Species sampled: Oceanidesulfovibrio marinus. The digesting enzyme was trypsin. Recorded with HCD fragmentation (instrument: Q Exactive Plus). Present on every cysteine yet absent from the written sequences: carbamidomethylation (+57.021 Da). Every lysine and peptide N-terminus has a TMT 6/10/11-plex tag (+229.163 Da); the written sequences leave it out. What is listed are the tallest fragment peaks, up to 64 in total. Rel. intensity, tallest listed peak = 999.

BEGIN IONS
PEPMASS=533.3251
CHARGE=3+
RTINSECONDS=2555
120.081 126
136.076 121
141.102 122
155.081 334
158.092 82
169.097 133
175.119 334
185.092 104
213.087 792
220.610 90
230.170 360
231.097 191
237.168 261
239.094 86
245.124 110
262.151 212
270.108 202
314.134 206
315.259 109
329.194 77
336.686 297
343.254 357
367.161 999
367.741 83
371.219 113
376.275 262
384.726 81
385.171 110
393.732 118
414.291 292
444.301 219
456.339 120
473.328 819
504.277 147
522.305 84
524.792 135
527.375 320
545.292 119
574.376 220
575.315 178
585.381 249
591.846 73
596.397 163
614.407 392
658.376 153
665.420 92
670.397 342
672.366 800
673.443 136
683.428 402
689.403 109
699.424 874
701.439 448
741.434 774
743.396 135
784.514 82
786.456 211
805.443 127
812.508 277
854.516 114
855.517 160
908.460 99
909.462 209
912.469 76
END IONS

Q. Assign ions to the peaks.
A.
230.170  whole tag
237.168  y2++
314.134  internal-PDT
315.259  a1+
343.254  b1+
376.275  y1+
384.726  y5-H2O++
393.732  y5++
456.339  b2+
473.328  y2+
574.376  y3+
585.381  b3+
689.403  y4+
699.424  b4+
784.514  a5+
786.456  y5+
812.508  b5+

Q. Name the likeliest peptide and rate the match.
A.
- LLENLPDTPK [99%]
Probably co-isolated: ITPEAIAPALESR (3+), giving y1+ 175.119, y2+ 262.151, b2+ 444.301, y4+ 504.277, y5+ 575.315, b4+ 670.397, y6+ 672.366, b5+ 741.434, b6+ 854.516